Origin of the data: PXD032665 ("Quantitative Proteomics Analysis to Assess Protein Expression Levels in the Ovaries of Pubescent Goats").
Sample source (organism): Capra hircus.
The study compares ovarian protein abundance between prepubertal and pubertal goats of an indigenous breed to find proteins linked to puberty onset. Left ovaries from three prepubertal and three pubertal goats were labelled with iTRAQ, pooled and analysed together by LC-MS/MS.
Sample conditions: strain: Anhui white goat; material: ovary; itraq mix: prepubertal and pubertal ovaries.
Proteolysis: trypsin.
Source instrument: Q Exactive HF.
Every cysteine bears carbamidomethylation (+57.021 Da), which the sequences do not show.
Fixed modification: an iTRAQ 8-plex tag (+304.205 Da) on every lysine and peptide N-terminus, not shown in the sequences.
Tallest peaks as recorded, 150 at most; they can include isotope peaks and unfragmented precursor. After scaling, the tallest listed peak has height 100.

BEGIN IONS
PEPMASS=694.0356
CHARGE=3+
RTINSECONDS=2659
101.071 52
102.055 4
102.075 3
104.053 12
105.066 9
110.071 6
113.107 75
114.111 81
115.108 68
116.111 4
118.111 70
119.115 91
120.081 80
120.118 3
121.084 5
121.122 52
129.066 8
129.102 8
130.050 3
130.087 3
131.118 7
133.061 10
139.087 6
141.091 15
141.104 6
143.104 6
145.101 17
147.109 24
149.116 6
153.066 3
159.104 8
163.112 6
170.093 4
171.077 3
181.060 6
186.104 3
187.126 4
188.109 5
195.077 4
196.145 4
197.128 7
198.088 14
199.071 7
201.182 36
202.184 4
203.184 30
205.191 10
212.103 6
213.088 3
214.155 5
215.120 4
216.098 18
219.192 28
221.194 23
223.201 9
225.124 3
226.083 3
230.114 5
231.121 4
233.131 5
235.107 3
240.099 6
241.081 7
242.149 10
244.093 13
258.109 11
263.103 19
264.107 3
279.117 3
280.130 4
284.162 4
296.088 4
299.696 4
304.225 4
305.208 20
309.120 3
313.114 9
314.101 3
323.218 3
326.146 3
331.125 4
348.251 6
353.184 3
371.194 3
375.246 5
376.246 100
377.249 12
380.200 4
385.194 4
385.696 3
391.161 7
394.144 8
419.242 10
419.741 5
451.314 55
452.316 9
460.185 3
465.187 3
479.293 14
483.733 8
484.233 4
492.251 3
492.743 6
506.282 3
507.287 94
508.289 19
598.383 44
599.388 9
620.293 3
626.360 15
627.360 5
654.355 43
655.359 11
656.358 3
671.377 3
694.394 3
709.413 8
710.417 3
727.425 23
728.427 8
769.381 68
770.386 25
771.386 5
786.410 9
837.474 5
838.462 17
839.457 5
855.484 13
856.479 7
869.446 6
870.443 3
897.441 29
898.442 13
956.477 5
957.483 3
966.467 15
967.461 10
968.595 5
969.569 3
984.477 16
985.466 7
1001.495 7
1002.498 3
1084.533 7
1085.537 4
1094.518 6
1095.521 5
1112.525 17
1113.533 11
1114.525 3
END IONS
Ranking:
1. AMFDQSQIQEFK (prob. 99%)
Elemental formula: C79[13C]14H146N22[15N]2O27S
Monoisotopic mass: 2079.0920 Da
Mass error: -3.4 ppm
Precursor neutral mass: 2079.085 Da
Stretches of unproven order: none
Peaks accounted for:
101.071 Q immonium
102.055 E immonium
102.075 Q immonium M+1
104.053 M immonium
113.107 tag reporter
114.111 tag reporter
115.108 tag reporter
116.111 tag reporter
118.111 tag reporter
119.115 tag reporter
120.118 tag reporter
121.122 tag reporter
198.088 internal QS-H2O
214.155 internal QI-CO
216.098 internal QS
230.114 internal QE-CO
235.107 internal FD-CO
242.149 internal QI
244.093 internal DQ
258.109 internal QE
263.103 internal FD
264.107 internal FD M+1
299.696 y2++
313.114 internal DQS-H2O
331.125 internal DQS
348.251 a1
376.246 b1
377.249 b1 M+1
391.161 internal FDQ
419.242 y4-H2O++
419.741 y4-H2O++ M+1
451.314 y1
452.316 y1 M+1
479.293 a2
507.287 b2
508.289 b2 M+1
598.383 y2
599.388 y2 M+1
626.360 a3
627.360 a3 M+1
654.355 b3
655.359 b3 M+1
656.358 b3 M+2
709.413 y3-H2O
710.417 y3-H2O M+1
727.425 y3
728.427 y3 M+1
769.381 b4
770.386 b4 M+1
771.386 b4 M+2
837.474 y4-H2O
838.462 y4-NH3
855.484 y4
856.479 y4 M+1
869.446 a5
870.443 a5 M+1
897.441 b5
898.442 b5 M+1
956.477 a6
957.483 a6 M+1
966.467 b6-H2O
984.477 b6
1084.533 a7
1085.537 a7 M+1
1094.518 b7-H2O
1095.521 b7-H2O M+1
1112.525 b7
1113.533 b7 M+1